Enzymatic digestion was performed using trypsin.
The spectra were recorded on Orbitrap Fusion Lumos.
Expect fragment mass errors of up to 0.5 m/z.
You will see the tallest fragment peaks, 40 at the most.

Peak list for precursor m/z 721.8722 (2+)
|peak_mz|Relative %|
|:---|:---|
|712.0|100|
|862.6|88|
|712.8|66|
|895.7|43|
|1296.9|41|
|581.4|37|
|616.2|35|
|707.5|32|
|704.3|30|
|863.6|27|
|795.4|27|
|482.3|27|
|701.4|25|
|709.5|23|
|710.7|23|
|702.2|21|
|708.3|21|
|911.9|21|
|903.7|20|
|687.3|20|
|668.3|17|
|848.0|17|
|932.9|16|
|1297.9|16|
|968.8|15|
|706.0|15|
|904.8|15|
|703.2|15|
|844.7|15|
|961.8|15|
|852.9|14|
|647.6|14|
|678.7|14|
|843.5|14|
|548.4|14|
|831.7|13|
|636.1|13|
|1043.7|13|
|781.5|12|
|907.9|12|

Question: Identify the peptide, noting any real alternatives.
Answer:
1. [Gln->pyro-Glu]-QQELVSQVMQAAK: 99%

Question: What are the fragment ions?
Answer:
* 548.4 = y5
* 647.6 = y6
* 862.6 = y8
* 961.8 = y9
* 482.3 = b4
* 581.4 = b5
* 668.3 = b6
* 895.7 = b8
* 1296.9 = b12
* 844.7 = y8-H2O
* 863.6 = y8 13C
* 1297.9 = b12 13C

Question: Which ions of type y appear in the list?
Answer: y5, y6, y8 and y9.

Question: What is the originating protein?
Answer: Fibronectin type III-like domain-containing protein (SELMODRAFT_112087, D8S994), residues 509 to 521; number of other genes with the same peptide: 1.

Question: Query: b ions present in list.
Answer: b4, b5, b6, b8 and b12.